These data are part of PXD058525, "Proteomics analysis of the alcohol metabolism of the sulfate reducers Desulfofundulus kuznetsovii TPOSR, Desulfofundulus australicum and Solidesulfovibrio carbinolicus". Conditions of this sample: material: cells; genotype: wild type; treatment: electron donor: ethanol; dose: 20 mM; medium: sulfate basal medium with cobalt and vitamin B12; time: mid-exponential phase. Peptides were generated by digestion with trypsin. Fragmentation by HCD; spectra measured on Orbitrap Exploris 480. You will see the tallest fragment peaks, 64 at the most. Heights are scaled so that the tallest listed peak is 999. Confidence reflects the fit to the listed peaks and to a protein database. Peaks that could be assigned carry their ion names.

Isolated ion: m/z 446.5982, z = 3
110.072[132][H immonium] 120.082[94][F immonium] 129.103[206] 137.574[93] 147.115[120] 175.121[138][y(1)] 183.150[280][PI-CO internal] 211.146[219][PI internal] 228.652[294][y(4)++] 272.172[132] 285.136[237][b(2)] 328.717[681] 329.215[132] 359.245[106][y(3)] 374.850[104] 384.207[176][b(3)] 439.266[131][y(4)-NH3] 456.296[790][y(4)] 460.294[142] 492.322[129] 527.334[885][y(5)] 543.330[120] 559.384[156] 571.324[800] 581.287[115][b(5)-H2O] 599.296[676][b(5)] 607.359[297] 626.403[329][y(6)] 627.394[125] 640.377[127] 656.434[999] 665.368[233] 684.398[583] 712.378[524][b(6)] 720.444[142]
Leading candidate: HFVTNLVAPIAR
Match confidence: secure, 99%
Close rivals: none
Protein match: Glycosyl transferase (C3Y92_18805, A0A4P6HPY2)
Protein positions: 141-152
Precursor neutral mass: 1336.773 Da